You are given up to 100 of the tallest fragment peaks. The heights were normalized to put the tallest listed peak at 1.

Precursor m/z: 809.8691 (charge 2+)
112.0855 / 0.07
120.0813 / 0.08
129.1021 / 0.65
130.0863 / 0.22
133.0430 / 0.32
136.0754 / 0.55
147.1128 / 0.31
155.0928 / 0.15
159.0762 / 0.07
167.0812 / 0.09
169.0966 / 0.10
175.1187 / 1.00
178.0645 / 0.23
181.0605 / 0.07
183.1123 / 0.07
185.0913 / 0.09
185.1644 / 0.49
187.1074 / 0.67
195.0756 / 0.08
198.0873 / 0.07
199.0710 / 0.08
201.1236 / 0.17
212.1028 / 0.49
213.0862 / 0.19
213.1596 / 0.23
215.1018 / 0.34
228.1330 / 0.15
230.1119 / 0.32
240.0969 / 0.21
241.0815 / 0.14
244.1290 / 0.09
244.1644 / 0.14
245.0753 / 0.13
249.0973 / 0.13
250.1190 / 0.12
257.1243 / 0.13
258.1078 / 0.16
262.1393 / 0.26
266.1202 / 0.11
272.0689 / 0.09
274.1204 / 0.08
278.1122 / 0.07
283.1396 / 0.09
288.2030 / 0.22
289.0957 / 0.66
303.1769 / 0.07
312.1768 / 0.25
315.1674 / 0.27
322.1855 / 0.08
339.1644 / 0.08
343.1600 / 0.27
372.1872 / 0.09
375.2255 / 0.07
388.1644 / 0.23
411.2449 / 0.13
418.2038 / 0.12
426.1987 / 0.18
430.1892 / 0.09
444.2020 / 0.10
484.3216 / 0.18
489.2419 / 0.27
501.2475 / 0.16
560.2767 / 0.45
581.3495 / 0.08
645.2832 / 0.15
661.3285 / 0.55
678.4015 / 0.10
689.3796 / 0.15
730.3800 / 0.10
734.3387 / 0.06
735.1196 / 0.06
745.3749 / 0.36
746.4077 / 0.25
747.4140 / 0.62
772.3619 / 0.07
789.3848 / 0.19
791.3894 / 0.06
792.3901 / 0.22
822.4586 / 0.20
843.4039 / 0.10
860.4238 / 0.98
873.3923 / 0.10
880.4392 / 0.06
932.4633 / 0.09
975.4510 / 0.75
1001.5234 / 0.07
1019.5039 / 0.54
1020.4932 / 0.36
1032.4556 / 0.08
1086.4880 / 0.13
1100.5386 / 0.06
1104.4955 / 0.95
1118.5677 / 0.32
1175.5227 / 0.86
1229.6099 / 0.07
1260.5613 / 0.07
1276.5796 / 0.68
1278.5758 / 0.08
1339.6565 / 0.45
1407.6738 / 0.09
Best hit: DVQTAEDAQTAANER
Reliability: 99%
Error: +0.4 ppm | Matched intensity: 40% | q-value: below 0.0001 | Precursor neutral mass: 1617.724 Da | Order not shown by the fragments: D1-V2, N13-E14
Peaks accounted for:
* 175.1187 = y1
* 860.4238 = y8
* 1104.4955 = y10
* 1175.5227 = y11
* 975.4510 = y9
* 1276.5796 = y12
* 187.1074 = a2
* 661.3285 = y6
* 560.2767 = y5
* 215.1018 = b2
* 489.2419 = y4
* 315.1674 = a3
* 343.1600 = b3
* 789.3848 = y7
* 426.1987 = b4-H2O
* 1086.4880 = y10-H2O
* 257.1243 = int(AAN)
* 418.2038 = y3
* 444.2020 = b4
* 843.4039 = y8-NH3
* 372.1872 = int(AQTA)
* 244.1290 = int(TAA)
* 112.0855 = imm. R-NH3
* 772.3619 = y7-NH3
Likely interfering peptide: VIC[+57.0215]QVSAGDKADIDK (2+, m/z 809.91): y1 147.1128, b2 213.1596, y2 262.1393, y3 375.2255, b4 501.2475, y6 689.3796, y9 932.4633, y10 1019.5039, y11 1118.5677

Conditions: Source organism: Schistosoma mansoni. Peptides were generated by digestion with trypsin.